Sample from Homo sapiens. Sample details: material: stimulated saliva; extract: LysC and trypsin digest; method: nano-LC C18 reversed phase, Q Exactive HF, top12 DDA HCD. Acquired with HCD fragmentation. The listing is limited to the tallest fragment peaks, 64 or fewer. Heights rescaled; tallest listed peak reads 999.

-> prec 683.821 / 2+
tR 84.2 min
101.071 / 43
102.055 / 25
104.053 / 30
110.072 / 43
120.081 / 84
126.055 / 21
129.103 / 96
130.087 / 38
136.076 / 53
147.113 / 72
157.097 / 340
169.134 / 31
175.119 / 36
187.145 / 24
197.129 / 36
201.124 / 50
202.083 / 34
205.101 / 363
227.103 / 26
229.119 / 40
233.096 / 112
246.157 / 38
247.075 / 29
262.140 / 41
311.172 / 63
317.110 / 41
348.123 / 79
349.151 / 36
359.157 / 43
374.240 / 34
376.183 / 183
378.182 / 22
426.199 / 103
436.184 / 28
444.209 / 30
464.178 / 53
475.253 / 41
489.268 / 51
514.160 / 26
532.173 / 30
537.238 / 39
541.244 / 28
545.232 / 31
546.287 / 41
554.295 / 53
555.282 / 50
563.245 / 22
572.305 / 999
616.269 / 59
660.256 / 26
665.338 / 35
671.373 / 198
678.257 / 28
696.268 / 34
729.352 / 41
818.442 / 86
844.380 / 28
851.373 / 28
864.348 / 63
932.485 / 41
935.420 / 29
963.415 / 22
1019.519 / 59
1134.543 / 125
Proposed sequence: TMDSNFVPVNDK
Probability: 99%
Bonds covered: 10 of 11
Source protein: Alpha-2-macroglobulin-like protein 1 (A2ML1, A8K2U0)
Organism: Homo sapiens
Neutral mass: 1365.627 Da
Fragment matches: y1 at 147.11; y2 at 262.14; y3 at 376.18; y4 at 475.25; y5 at 572.31; y6 at 671.37; y7 at 818.44; y8 at 932.49; y9 at 1019.52; y10 at 1134.54; b2 at 233.10; b3 at 348.12; b6 at 696.27; y1-H2O at 129.10; y1-NH3 at 130.09; y3-NH3 at 359.16; y5-H2O at 554.30; y5-NH3 at 555.28; b5-NH3 at 532.17; b6-H2O at 678.26; a2 at 205.10; int VP-CO at 169.13; int VP at 197.13; int SN at 202.08; int MD at 247.08; int PVN at 311.17; int DSN at 317.11; int SNF at 349.15; int PVND at 426.20; int DSNF at 464.18; Imm-M at 104.05; Imm-F at 120.08